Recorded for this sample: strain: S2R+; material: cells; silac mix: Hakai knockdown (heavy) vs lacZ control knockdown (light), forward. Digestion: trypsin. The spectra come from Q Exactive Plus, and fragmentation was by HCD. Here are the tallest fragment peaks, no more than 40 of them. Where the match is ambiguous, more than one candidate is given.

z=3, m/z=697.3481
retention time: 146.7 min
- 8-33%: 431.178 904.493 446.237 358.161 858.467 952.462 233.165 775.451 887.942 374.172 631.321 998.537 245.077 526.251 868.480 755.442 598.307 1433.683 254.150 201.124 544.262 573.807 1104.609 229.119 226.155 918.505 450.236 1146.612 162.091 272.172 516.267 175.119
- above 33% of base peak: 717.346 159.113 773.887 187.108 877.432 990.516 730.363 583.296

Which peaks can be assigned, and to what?
175.119 (y_1 +R), 272.172 (y_2 +P), 446.237 (y_4 +SS), 583.296 (y_5 +H), 730.363 (y_6 +F), 877.432 (y_7 +F), 990.516 (y_8 +L), 1146.612 (y_10 +GV), 573.807 (y_10^2+), 631.321 (y_11^2+ +D), 1433.683 (y_13 +GD), 717.346 (y_13^2+), 773.887 (y_14^2+ +L), 887.942 (y_16^2+ +DL), 952.462 (y_17^2+ +Q[Deamidated]), 187.108 (b_2 +SV), 431.178 (b_4 +Q[Deamidated]D), 544.262 (b_5 +L), 526.251 (b_5-H2O), 159.113 (a_2), 516.267 (a_5), 201.124 (internal VQ[Deamidated]-CO), 229.119 (internal VQ[Deamidated]), 245.077 (internal Q[Deamidated]D), 358.161 (internal Q[Deamidated]DL)

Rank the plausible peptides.
SVQ[Deamidated]DLLGDDGVLFFHSSPR
Confidence in the match: 99%

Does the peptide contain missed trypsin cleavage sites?
Zero missed sites.

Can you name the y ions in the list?
y1, y2, y4, y5, y6, y7, y8, y10, y11, y13, y14, y16 and y17.

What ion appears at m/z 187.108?
The ion b_2 accounts for m/z 187.108: the first 2 residues (SV), charge 1+.

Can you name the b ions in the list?
b2, b4 and b5.